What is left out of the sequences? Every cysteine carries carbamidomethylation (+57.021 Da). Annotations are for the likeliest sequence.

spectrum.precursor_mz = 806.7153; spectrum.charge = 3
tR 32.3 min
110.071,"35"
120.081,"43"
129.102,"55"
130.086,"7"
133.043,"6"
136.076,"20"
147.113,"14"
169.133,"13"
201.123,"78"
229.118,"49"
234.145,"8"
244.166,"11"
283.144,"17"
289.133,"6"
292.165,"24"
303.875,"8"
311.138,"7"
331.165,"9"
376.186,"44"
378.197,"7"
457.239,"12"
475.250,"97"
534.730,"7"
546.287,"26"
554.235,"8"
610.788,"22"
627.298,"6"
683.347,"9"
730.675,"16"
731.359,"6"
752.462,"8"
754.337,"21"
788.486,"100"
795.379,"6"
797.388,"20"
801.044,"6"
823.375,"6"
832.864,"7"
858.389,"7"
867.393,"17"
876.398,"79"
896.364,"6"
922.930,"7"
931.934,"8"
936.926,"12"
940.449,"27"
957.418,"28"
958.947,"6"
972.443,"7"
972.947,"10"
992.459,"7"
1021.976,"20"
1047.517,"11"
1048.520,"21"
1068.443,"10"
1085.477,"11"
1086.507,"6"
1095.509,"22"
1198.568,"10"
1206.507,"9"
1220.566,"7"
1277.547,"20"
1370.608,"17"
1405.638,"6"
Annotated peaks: 147.113 [y1], 234.145 [y2], 378.197 [y4], 475.250 [y5], 546.287 [y6], 683.347 [y7], 797.388 [y9], 957.418 [y10], 1085.477 [y11], 1198.568 [y12], 1370.608 [y14], 754.337 [y15^2], 876.398 [y17^2], 940.449 [y18^2], 1021.976 [y19^2], 1095.509 [y20^2], 730.675 [y20^3], 229.118 [b2], 376.186 [b3], 1048.520 [b8], 1220.566 [b10], 610.788 [b10^2], 731.359 [b12^2], 936.926 [b16^2], 972.443 [b17^2], 129.102 [y1-H2O], 130.086 [y1-NH3], 457.239 [y5-H2O], 1068.443 [y11-NH3], 534.730 [y11-NH3^2], 867.393 [y17-H2O^2], 931.934 [y18-NH3^2], 1086.507 [y20-H2O^2], 201.123 [a2], 801.044 [precursor-NH3^3], 283.144 [int FY-CO], 292.165 [int YK], 311.138 [int FY], 554.235 [int PFHGD], 110.071 [imm. H], 120.081 [imm. F], 133.043 [imm. C(cam)], 136.076 [imm. Y], 972.947 [b17^2 iso1]
Best match: DIFYKPFHGDIQCGGHAPGSSK
Certainty: almost certain
Chemical formula: C108H156N30O32S | Error: +0.7 ppm | Intensity explained: 79% | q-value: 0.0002 | Protein match: Plexin-B2 (PLXNB2, O15031) | Location: 339-360 | Observed mass: 2417.124 Da

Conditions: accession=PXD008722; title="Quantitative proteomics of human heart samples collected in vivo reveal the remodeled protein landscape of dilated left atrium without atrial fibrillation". Sampled organism(s): Homo sapiens. Sample conditions: material: right atrium biopsy; clinical group: mitral valve regurgitation; fraction: 1. The digestion used trypsin. MS/MS on Q Exactive, fragmentation by HCD.